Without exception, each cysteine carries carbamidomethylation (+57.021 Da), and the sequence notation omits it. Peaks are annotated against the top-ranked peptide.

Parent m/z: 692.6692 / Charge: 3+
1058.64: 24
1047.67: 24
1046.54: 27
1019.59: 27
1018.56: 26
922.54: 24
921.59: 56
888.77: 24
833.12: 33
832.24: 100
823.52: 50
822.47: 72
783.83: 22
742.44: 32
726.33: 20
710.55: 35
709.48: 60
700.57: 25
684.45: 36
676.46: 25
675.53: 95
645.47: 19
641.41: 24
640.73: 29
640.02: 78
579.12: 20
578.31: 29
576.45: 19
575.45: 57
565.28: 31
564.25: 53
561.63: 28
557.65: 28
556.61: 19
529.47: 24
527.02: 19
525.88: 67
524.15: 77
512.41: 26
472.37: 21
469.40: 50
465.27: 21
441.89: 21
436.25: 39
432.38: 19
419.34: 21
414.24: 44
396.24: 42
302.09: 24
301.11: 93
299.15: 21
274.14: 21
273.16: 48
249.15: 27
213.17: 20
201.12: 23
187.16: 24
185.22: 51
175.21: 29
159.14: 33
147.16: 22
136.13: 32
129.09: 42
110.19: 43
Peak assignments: 110.19 = H immonium | 136.13 = Y immonium | 175.21 = y1 | 273.16 = a2 | 301.11 = b2 | 396.24 = b3-H2O | 414.24 = b3 | 436.25 = y4 | 578.31 = b9++ | 675.53 = b11-H2O++ or y12++ | 684.45 = b11++ | 709.48 = y7 | 710.55 = y7 isotope | 726.33 = b6 | 783.83 = y14++ | 822.47 = y8 | 832.24 = y15++ | 888.77 = y16++ | 921.59 = y9 | 922.54 = y9 isotope | 1018.56 = b8 | 1058.64 = y10
Peptide candidates:
1. HYIPSQEYHVLGTDGFGR | secure
Mods: none
Chemical formula: C94H134N26O28
Monoisotopic mass: 2074.9861 Da
Mass error: -0.2 ppm
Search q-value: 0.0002
Neutral mass: 2074.986 Da
Stretches of unproven order: H1-Y2, S5-Q6, E7-Y8, G12-D14, G15-G17

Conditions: The biological material was derived from Buchnera aphidicola str. APS (Acyrthosiphon pisum). Recorded for this sample: strain: APS (symbiont of Acyrthosiphon pisum); material: Buchnera cells isolated from pea aphids; host: Acyrthosiphon pisum line LSR1, 4th instar. Proteolysis: trypsin. The instrument used was Orbitrap Fusion. Fragments were measured at unit resolution, so match them within 0.5 m/z.